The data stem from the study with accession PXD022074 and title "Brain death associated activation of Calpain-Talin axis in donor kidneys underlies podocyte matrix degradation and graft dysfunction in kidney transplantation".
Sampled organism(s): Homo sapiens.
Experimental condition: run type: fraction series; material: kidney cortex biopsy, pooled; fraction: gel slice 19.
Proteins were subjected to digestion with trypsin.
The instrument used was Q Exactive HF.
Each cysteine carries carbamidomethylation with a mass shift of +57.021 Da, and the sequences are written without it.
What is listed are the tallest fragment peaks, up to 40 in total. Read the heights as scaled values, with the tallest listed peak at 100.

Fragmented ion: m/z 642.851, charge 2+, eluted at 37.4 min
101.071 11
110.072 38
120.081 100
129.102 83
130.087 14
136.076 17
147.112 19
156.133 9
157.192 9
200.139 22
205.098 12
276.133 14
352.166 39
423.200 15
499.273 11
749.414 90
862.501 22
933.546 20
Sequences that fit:
1) FGFAIGSQTTKK [0.90]
PTMs: none
Chemical formula: C59H93N15O17
Theoretical neutral mass: 1283.6874 Da
Explained intensity: 80%
Backbone bonds with an ion: 5 of 11
Protein match: PEST proteolytic signal-containing nuclear protein (PCNP, Q8WW12)
Protein positions: 71-82
Stretches of unproven order: F1-G2, G6-K11
Marked peaks: [(120.081, "immonium F"), (749.414, "y7+"), (129.102, "y1-H2O+"), (352.166, "b3+"), (862.501, "y8+"), (933.546, "y9+"), (147.112, "y1+"), (423.200, "b4+"), (130.087, "y1-NH3+"), (276.133, "internal GFA"), (205.098, "b2+"), (101.071, "immonium Q")]